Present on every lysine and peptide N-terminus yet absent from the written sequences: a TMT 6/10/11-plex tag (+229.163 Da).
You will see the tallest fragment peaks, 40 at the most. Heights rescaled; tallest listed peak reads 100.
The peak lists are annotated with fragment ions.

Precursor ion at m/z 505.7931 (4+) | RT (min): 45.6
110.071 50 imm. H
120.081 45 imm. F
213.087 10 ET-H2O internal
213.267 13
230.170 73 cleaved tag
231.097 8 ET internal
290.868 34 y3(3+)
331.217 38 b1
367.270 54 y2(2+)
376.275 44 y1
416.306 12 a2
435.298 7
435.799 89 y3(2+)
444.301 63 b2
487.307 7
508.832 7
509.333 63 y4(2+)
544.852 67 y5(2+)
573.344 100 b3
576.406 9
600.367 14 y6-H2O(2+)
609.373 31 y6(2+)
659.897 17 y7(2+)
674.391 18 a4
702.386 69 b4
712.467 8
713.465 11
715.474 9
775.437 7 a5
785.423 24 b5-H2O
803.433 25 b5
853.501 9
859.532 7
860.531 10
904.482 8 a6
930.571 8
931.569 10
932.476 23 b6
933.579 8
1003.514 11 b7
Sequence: TLEETEAFHKK
ID confidence: 99%
Elemental formula: C83[13C]12H153N18[15N]3O26
Monoisotopic mass: 2019.1609 Da
Precursor mass error: -8.7 ppm
Intensity explained: 89%
Backbone bonds with an ion: 10 of 10
Protein's organism: Equus caballus
Order not shown by the fragments: none

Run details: The sample analysed here came from Equus caballus. Sample conditions: strain: Warmblood; material: gluteus medius muscle; mixed groups: myofibrillar myopathy and control horses in one TMT10 set; extract: RIPA buffer protein extract, tryptic peptides. The enzyme used for digestion was trypsin. MS/MS acquired on Q Exactive HF.